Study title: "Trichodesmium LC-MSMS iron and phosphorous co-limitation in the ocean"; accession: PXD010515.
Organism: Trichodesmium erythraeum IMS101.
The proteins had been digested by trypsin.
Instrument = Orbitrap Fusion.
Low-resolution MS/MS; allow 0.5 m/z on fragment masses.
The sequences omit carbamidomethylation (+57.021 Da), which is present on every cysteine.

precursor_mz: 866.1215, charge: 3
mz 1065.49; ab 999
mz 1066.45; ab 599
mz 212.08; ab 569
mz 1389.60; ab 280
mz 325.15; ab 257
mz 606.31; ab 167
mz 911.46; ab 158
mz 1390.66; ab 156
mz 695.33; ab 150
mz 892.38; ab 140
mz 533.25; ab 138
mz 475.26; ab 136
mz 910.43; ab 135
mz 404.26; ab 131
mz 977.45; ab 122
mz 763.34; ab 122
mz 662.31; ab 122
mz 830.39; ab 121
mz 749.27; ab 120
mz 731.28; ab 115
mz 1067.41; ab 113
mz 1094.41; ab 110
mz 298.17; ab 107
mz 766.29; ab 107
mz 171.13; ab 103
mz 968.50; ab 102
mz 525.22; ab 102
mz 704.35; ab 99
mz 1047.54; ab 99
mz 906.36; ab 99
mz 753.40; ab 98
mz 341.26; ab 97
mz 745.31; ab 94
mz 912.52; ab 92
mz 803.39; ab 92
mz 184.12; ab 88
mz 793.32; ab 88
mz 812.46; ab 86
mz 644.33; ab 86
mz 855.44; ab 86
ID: VAGTVDGYFLALPNLPNTFMASVAK [0.90]
Formula: C120H186N28O34S | Calculated mass: 2595.3407 Da | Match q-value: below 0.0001 | Protein: (S)-8-amino-7-oxononanoate synthase BioU (bioU, Q111Q1) | Precursor neutral mass: 2595.343 Da | Residues the ladder does not order: V1-A2, G3-Y8, L10-A11, P13-L15, N17-T18, S22-K25
What each peak is: 404.26 is y4 | 475.26 is y5 | 606.31 is y6 | 753.40 is y7 | 968.50 is y9 | 1065.49 is y10 | 533.25 is y10 2+ | 1389.60 is y13 | 695.33 is y13 2+ | 171.13 is b2 | 763.34 is b8 | 910.43 is b9 | 1094.41 is b11 | 766.29 is b15 2+ | 1047.54 is y10-H2O | 525.22 is b6-H2O | 745.31 is b8-H2O | 892.38 is b9-H2O | 1066.45 is y10 isotope | 1390.66 is y13 isotope